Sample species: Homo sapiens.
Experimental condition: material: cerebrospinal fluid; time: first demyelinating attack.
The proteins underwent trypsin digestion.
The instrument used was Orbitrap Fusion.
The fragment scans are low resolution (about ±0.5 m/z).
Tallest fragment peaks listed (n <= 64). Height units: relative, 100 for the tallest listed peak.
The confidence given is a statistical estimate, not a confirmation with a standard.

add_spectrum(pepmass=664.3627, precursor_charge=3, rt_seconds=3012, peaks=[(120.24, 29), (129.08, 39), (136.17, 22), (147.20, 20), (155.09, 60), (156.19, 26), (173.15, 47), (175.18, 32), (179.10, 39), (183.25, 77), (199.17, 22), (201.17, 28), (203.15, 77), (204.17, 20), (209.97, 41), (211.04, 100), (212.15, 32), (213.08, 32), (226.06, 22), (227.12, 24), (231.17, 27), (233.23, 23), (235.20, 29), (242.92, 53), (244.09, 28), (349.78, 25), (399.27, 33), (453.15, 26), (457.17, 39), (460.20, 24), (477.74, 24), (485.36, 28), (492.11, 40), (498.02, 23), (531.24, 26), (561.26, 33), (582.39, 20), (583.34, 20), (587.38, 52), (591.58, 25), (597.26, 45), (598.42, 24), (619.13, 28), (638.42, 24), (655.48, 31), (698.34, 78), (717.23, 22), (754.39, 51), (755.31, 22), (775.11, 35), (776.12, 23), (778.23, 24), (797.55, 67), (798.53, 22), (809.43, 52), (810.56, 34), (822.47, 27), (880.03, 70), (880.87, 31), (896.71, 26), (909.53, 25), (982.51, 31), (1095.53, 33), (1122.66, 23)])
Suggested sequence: FSLHPLTGELVVTGHLDR
Assignment confidence: almost certain
Modifications: none
Error: +1.3 ppm
Cleavages seen: 10 of 17
Source protein: Protocadherin Fat 2 (FAT2, Q9NYQ8)
Protein positions: 866-883
Species: Homo sapiens
Stretches of unproven order: F1-S2, L6-E9, G14-D17
Fragment annotation:
175.18: y1
235.20: b2
349.78: y6 2+
485.36: b4
492.11: b9 2+
582.39: b5
597.26: y5
638.42: b12-H2O 2+
698.34: y6
754.39: y14 2+
797.55: y7
798.53: y7 iso1
822.47: y15 2+
982.51: b9
1095.53: b10